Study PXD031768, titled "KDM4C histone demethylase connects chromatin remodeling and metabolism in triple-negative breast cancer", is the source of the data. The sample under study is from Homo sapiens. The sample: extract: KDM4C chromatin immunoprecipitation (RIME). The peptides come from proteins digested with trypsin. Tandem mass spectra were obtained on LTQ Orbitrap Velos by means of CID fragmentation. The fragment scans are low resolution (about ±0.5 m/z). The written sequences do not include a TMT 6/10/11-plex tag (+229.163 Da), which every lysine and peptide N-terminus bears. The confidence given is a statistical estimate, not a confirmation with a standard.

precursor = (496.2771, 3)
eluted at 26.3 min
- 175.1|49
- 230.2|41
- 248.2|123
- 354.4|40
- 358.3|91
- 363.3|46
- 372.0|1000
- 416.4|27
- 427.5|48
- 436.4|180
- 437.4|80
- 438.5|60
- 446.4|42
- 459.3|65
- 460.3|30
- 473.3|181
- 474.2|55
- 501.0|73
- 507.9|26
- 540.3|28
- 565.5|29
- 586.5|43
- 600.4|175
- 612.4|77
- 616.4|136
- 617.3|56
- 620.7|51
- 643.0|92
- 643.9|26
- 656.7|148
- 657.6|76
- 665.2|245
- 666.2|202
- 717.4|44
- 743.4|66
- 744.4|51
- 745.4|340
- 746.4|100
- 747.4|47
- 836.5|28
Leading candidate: QEEELRGQIR, probability 99%
Modified residues: only the fixed ones | Elemental formula: C59[13C]4H108N19[15N]O21 | Mass error: -0.5 ppm | Explained intensity: 69% | Bond coverage: 8 of 9 | Protein match: GRIP1-associated protein 1 (GRIPAP1, Q4V328) | Stretches of unproven order: L5-R6
Matched peaks: y6++ 372.0, b4 745.4, y4 473.3, y7++ 436.4, b8++ 600.4, b9++ 656.7, b3 616.4, y6+++ 248.2, b4 M+1 746.4, b1 358.3, y5-NH3 612.4, y8++ 501.0, a2 459.3, b3 M+1 617.3, y4 M+1 474.2, y1 175.1, a4 717.4, y9++ 565.5, y3 416.4, b6++ 507.9